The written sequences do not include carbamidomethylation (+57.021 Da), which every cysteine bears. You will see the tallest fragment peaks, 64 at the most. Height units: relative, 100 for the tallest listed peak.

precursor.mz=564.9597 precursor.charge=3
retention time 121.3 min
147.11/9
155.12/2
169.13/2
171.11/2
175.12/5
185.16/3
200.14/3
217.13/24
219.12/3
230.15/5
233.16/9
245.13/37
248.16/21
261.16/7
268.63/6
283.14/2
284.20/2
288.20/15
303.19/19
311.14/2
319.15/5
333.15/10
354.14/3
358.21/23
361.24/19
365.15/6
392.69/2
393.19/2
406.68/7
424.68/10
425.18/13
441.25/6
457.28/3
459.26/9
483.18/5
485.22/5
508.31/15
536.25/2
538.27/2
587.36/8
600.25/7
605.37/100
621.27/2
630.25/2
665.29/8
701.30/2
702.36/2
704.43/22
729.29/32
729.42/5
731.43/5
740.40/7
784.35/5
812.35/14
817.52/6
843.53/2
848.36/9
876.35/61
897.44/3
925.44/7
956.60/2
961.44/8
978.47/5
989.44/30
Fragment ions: 147.11 is y1 | 217.13 is int PF-CO | 219.12 is a2 | 230.15 is y2-H2O | 233.16 is int FL-CO | 245.13 is int PF | 248.16 is y2 | 261.16 is int FL | 303.19 is y5^2 | 354.14 is int THD | 358.21 is int PFL | 361.24 is y3 | 365.15 is b6^2 | 457.28 is int FLVP | 459.26 is int PFLT | 483.18 is int THDE | 485.22 is b4 | 508.31 is y4 | 536.25 is b5-CH4SO | 587.36 is y5-H2O | 600.25 is b5 | 605.37 is y5 | 665.29 is b6-CH4SO | 704.43 is y6 | 729.29 is b6 | 812.35 is b7-CH4SO | 817.52 is y7 | 848.36 is a7 | 876.35 is b7 | 925.44 is b8-CH4SO | 961.44 is a8 | 989.44 is b8
Candidates, best first: {"M(ox)VTHDEFLVPFLTK": "99%"}
Formula: C79H121N17O22S; Calculated monoisotopic mass: 1691.8593 Da; Precursor error: -1.2 ppm; Intensity explained: 79%; Protein: Aminoglycoside phosphotransferase domain-containing protein (B9G79_17525, A0A1Z3NCQ3); Protein positions: 1-14; Protein's organism: Bdellovibrio bacteriovorus; Residues whose order the peaks leave open: M1-H4

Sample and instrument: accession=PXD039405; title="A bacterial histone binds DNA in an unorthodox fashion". Sample details: organism: Bdellovibrio bacteriovorus; material: cells; extract: whole cell extract; method: Q Exactive, HCD, 120 min gradient. Protease for the digest: trypsin. Frag. method: HCD.